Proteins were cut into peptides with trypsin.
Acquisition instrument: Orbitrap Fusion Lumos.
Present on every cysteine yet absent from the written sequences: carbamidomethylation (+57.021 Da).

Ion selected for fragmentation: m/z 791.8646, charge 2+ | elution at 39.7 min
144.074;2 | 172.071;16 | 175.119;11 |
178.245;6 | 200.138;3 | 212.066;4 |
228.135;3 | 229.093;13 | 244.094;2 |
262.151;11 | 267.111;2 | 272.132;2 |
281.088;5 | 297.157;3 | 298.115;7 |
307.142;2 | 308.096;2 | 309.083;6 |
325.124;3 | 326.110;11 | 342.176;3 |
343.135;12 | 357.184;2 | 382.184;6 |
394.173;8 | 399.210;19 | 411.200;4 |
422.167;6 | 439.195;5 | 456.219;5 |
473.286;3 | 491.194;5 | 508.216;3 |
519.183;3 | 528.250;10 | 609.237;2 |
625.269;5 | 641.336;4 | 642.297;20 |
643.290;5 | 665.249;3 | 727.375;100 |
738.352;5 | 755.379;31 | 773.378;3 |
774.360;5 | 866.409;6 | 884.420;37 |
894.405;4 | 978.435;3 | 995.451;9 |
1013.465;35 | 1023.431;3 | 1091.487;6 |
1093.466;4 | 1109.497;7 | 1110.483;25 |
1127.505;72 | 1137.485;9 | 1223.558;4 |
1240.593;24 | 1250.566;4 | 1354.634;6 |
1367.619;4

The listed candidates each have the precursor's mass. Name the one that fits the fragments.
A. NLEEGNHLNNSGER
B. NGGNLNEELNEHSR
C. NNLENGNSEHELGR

Answer: B
The counts of b and y ions that match are 3 for A, 15 for B and 5 for C.

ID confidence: 99%
Explained peaks:
144.074 → a2
172.071 → b2
175.119 → y1
200.138 → NL-CO internal
212.066 → b3-NH3
228.135 → NL internal
229.093 → b3
244.094 → NE internal
262.151 → y2
325.124 → b4-H2O
326.110 → b4-NH3
342.176 → NLN internal
343.135 → b4
382.184 → y3-NH3
399.210 → y3
439.195 → b5-NH3
456.219 → b5
528.250 → y4
625.269 → y5-NH3
642.297 → y5
738.352 → y6-NH3
755.379 → y6
866.409 → y7-H2O
884.420 → y7
995.451 → y8-H2O
1013.465 → y8
1109.497 → y9-H2O
1110.483 → y9-NH3
1127.505 → y9
1223.558 → y10-NH3
1240.593 → y10
1354.634 → y11